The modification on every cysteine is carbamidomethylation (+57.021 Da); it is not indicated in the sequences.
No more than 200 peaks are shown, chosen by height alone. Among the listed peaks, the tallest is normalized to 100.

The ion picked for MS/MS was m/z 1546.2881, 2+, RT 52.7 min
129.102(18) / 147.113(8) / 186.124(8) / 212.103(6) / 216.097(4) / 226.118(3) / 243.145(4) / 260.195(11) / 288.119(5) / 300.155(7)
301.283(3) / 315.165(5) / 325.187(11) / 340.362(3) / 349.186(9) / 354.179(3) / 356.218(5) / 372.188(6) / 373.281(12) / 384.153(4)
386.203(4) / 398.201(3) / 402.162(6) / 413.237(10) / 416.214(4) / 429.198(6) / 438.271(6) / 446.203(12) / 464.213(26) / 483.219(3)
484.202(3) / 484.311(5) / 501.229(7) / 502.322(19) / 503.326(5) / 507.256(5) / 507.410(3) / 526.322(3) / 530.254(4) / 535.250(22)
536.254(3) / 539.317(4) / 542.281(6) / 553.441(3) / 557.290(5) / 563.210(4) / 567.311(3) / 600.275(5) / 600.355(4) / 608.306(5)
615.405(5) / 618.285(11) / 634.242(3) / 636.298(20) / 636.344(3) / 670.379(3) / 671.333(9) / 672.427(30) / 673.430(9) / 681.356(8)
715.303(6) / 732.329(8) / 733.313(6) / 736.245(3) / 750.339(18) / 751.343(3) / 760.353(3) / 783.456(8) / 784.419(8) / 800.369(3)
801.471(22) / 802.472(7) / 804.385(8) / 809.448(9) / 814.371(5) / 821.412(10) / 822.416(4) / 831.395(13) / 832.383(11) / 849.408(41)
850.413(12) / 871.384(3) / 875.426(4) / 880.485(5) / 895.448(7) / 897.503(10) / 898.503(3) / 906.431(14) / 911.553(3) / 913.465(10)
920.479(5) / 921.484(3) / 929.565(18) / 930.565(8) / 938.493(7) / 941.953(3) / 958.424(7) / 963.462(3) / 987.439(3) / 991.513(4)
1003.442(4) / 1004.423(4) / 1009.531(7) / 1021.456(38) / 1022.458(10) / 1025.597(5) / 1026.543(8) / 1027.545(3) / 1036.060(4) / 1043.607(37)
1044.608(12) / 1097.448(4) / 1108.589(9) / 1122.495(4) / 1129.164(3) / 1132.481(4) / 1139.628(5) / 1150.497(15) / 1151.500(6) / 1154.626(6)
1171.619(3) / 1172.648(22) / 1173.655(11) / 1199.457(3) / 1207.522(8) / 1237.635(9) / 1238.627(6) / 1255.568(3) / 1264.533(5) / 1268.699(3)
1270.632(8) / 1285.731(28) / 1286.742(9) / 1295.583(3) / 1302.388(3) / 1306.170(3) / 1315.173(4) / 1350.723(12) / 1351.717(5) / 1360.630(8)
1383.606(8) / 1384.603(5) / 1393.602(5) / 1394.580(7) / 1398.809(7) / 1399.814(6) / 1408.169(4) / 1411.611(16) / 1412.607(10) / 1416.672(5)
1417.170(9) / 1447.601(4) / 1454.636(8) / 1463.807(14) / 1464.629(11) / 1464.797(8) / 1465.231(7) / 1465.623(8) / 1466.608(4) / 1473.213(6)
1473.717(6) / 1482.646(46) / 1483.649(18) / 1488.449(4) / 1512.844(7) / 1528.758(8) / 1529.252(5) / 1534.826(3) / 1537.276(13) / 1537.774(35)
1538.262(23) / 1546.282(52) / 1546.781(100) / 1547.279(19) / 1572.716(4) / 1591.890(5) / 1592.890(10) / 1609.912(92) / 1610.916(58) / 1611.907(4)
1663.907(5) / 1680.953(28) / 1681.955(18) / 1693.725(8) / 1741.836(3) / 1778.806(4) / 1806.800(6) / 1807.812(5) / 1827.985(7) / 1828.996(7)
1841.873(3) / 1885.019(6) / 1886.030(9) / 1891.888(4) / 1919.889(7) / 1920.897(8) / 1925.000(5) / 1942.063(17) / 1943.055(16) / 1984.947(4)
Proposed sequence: YGKDATNVGDEGGFAPNILENKEGLELLK
How sure: 99%
Modified residues: none | Chemical formula: C136H215N35O47 | Theoretical neutral mass: 3090.5510 Da | Error: +3.5 ppm | From protein: Alpha-enolase (ENO1, P06733) | Protein's organism: Homo sapiens
Interpreted peaks:
y1: 147.113
y2: 260.195
y3: 373.281
y4: 502.322
y5: 615.405
y6: 672.427
y7: 801.471
y8: 929.565
y9: 1043.607
y10: 1172.648
y11: 1285.731
y12: 1398.809
y13: 1512.844
y14: 1609.912
y15: 1680.953
y17: 1885.019
y18: 1942.063
y19++: 1036.060
y22++: 1171.619
b3: 349.186
b4: 464.213
b5: 535.250
b6: 636.298
b7: 750.339
b8: 849.408
b9: 906.431
b10: 1021.456
b11: 1150.497
b12: 1207.522
b13: 1264.533
b14: 1411.611
b15: 1482.646
b17: 1693.725
b19: 1919.889
b27++: 1416.672
b28++: 1473.213
y1-H2O: 129.102
y4-H2O: 484.311
y7-H2O: 783.456
y8-H2O: 911.553
y9-H2O: 1025.597
y10-H2O: 1154.626
y11-NH3: 1268.699
y14-H2O: 1591.890
y14-NH3: 1592.890
y15-NH3: 1663.907
y24-NH3++: 1270.632
y25-NH3++: 1306.170
b4-H2O: 446.203
b6-H2O: 618.285
b7-H2O: 732.329
b7-NH3: 733.313
b8-H2O: 831.395
b8-NH3: 832.383
b10-H2O: 1003.442
b10-NH3: 1004.423
b11-H2O: 1132.481
b14-H2O: 1393.602
b14-NH3: 1394.580
b15-H2O: 1464.629
b27-NH3++: 1408.169
a5: 507.256
a6: 608.306
a8: 821.412
a14: 1383.606
p-H2O++: 1537.276
p-NH3++: 1537.774
p++: 1546.282
int. GK: 186.124
int. PN: 212.103
int. TN: 216.097
int. NK: 243.145
int. DAT: 288.119
int. EGL: 300.155
int. KDA: 315.165
int. PNI: 325.187
int. ENK-H2O: 354.179
int. ILE: 356.218
int. ENK: 372.188
int. ATNV: 386.203
int. DATN: 402.162
int. GLEL: 413.237
int. KDAT: 416.214
int. EGLE: 429.198
int. PNIL: 438.271
int. ENKE: 501.229
int. PNILE: 567.311
int. PNILEN: 681.356
y4 isotope: 503.326
b5 isotope: 536.254
y6 isotope: 673.430
b7 isotope: 751.343
y7 isotope: 802.472
a8 isotope: 822.416
b8 isotope: 850.413
y8 isotope: 930.565
b10 isotope: 1022.458
y9 isotope: 1044.608
b11 isotope: 1151.500
y10 isotope: 1173.655
y11 isotope: 1286.742
a14 isotope: 1384.603
y12 isotope: 1399.814
b14 isotope: 1412.607
b27++ isotope: 1417.170
b15-H2O isotope: 1465.623
b28++ isotope: 1473.717
b15 isotope: 1483.649
p++ isotope: 1546.781
p++ 2nd isotope: 1547.279
y14 isotope: 1610.916
y14 2nd isotope: 1611.907
y15 isotope: 1681.955
y17 isotope: 1886.030
b19 isotope: 1920.897
y18 isotope: 1943.055

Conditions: The sample analysed here came from Homo sapiens. Sample conditions: clinical group: histologically normal; time: fetal; material: testis; extract: basic reversed-phase peptide fractionation; method: basic reversed-phase fractionation, LTQ Orbitrap Elite; fraction: 07. Proteins were subjected to digestion with trypsin. Fragmentation = HCD.